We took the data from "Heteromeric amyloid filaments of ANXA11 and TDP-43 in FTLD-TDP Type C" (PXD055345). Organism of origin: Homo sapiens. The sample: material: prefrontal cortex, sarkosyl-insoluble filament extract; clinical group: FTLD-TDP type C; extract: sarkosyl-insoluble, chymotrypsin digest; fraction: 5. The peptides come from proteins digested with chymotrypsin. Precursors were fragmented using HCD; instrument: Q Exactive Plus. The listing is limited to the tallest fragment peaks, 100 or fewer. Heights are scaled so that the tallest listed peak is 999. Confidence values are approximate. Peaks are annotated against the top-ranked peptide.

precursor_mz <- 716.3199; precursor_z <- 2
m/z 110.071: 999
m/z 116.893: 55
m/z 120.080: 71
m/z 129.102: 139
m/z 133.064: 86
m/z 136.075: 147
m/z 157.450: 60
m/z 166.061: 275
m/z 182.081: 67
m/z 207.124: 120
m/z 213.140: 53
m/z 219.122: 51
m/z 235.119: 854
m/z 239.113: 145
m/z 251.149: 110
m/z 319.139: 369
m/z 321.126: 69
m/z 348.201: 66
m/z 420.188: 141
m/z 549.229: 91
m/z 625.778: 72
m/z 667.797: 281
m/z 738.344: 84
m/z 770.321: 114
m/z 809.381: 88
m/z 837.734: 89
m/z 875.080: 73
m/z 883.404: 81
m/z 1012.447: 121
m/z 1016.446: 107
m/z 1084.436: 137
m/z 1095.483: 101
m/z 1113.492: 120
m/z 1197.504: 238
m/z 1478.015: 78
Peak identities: 182.08 y(1) +Y; 319.14 y(2) +H; 420.19 y(3) +T; 549.23 y(4) +E; 809.38 y(6) +FI; 1084.44 y(8) +C[Carbamidomethyl]D; 1197.50 y(9) +L; 667.80 y(10)^2+ +H; 235.12 b(2) +PH; 348.20 b(3) +L; 770.32 b(6) +C[Carbamidomethyl]DF; 883.40 b(7) +I; 1012.45 b(8) +E; 1113.49 b(9) +T; 625.78 b(10)^2+ +H; 1095.48 b(9)-H2O; 207.12 a(2); 239.11 internal TH; 251.15 internal HL; 110.07 Imm-H; 120.08 Imm-F; 136.08 Imm-Y
Ranking: {"PHLC[Carbamidomethyl]DFIETHY": "very high"}
Modified residues: carbamidomethylation on C4 | Formula: C65H90N16O19S | Monoisotopic mass: 1430.6289 Da | Share of listed intensity explained: 79% | Cleavages seen: 9 of 10 | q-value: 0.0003 | Source protein: Ferritin heavy chain (FTH1, P02794) | Precursor neutral mass: 1430.625 Da | Order taken from the database: C4-D5